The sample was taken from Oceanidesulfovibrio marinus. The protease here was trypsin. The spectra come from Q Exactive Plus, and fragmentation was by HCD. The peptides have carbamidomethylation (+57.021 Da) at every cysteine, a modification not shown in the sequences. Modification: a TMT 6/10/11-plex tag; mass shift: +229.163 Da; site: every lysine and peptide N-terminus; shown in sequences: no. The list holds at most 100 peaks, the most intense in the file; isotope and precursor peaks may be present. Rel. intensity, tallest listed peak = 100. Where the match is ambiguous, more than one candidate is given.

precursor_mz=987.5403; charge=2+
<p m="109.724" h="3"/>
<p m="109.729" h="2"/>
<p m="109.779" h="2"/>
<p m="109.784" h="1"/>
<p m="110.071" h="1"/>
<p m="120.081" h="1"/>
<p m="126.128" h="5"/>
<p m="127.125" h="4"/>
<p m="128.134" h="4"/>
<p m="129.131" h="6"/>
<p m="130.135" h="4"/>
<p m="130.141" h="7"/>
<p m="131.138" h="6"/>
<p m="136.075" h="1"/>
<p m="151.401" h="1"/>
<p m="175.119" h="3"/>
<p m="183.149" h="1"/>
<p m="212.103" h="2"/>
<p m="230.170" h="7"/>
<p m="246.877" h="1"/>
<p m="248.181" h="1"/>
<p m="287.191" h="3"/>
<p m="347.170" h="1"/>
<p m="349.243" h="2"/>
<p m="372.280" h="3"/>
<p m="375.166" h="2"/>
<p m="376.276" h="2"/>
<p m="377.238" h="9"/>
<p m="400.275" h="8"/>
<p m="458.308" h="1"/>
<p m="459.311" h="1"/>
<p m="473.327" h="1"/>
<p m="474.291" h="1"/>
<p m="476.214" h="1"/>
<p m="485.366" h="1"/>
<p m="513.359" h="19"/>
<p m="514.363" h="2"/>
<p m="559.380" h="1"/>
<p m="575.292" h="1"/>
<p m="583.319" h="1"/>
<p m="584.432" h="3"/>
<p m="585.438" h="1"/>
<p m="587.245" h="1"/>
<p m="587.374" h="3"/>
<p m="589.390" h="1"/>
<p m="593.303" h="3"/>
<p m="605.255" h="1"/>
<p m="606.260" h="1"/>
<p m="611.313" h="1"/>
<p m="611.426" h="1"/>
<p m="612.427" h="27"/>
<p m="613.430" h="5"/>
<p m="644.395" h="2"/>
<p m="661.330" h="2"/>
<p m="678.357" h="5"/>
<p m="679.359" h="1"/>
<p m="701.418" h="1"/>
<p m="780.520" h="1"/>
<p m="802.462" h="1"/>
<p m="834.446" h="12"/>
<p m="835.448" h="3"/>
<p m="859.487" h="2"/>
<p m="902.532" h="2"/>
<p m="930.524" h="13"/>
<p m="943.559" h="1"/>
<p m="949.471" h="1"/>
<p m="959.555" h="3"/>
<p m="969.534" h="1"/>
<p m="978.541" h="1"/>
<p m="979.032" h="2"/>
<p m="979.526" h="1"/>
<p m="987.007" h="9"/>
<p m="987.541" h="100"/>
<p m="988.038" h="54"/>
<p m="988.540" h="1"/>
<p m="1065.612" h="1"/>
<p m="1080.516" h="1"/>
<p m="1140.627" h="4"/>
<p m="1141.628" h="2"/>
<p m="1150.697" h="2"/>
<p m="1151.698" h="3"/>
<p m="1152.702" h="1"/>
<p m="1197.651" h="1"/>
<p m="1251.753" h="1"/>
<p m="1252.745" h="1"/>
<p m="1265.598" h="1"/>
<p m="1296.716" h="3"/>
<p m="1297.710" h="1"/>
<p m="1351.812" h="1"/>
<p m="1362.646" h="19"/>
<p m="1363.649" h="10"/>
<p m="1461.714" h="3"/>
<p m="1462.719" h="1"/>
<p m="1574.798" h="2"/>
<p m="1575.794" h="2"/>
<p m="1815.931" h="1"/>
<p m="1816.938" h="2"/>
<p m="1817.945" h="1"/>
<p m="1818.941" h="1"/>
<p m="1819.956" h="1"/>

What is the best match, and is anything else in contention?
GILVPANMDGVPGVSYR
Conf.: very strong

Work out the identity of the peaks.
175.12 -> y1 +R | 678.36 -> y6 | 834.45 -> y8 +GV | 949.47 -> y9 +D | 1080.52 -> y10 +M | 1265.60 -> y12 +AN | 1362.65 -> y13 +P | 1461.71 -> y14 +V | 1574.80 -> y15 +L | 287.19 -> b1 +G | 400.28 -> b2 +I | 513.36 -> b3 +L | 612.43 -> b4 +V | 780.52 -> b6 +PA | 1140.63 -> b9 +NMD | 1197.65 -> b10 +G | 1296.72 -> b11 +V | 661.33 -> y6-NH3 | 372.28 -> a2 | 485.37 -> a3 | 584.43 -> a4 | 987.54 -> precursor++ | 136.08 -> Y immonium | 230.17 -> cleaved tag | 126.13 -> tag reporter | 127.13 -> tag reporter | 128.13 -> tag reporter | 129.13 -> tag reporter | 130.14 -> tag reporter | 130.14 -> tag reporter | 131.14 -> tag reporter | 514.36 -> b3 iso1 | 585.44 -> a4 iso1 | 613.43 -> b4 iso1 | 679.36 -> y6 iso1 | 835.45 -> y8 iso1 | 988.04 -> precursor++ iso1 | 988.54 -> precursor++ iso2 | 1141.63 -> b9 iso1 | 1297.71 -> b11 iso1 | 1363.65 -> y13 iso1 | 1462.72 -> y14 iso1 | 1575.79 -> y15 iso1